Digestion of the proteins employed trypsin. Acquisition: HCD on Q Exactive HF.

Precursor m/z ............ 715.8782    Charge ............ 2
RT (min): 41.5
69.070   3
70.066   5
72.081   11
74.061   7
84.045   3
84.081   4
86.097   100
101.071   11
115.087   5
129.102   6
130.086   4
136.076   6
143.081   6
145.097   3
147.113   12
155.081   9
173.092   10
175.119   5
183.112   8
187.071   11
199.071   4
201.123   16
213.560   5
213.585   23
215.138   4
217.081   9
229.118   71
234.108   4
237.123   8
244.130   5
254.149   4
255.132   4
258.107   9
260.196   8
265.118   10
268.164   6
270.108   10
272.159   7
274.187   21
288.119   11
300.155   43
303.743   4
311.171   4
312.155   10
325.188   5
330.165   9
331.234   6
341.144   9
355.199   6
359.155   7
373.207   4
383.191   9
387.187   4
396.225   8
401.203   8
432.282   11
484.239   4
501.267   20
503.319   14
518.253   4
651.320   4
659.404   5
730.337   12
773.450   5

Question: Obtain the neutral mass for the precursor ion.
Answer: 1429.742 Da, found by subtracting 1.00728 from the m/z and multiplying the difference by 2.

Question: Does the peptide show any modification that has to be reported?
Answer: None to report.

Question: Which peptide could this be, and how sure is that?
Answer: IDAATDANGVATALK
ID confidence: 98%

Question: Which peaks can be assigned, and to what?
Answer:
m/z 72.081: imm. V
m/z 74.061: imm. T
m/z 84.081: imm. K-NH3
m/z 86.097: imm. L/I
m/z 115.087: AA-CO internal
m/z 129.102: y1-H2O
m/z 130.086: y1-NH3
m/z 143.081: AA internal
m/z 145.097: AT-CO internal
m/z 147.113: y1
m/z 155.081: AT-H2O internal
m/z 173.092: AT internal
m/z 187.071: DA internal
m/z 199.071: TD-H2O internal
m/z 201.123: a2
m/z 217.081: TD internal
m/z 229.118: b2
m/z 244.130: AAT internal
m/z 258.107: DAA internal
m/z 260.196: y2
m/z 270.108: ATD-H2O internal
m/z 272.159: a3
m/z 288.119: ATD internal
m/z 300.155: b3
m/z 331.234: y3
m/z 359.155: DAAT internal
m/z 432.282: y4
m/z 503.319: y5
m/z 659.404: y7
m/z 773.450: y8

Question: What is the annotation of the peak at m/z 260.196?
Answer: The signal at m/z 260.196 corresponds to y2, namely the last 2 residues (LK), charge 1+.

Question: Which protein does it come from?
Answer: Exopolysaccharide export protein/domain GumC/Wzc1 (GumC) (R53137_KAKDMLNK_00104, A0ABN9YNG7), residues 4737 to 4751.

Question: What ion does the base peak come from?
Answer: What appears at m/z 86.097 is imm. L/I, namely the immonium ion of leucine or isoleucine.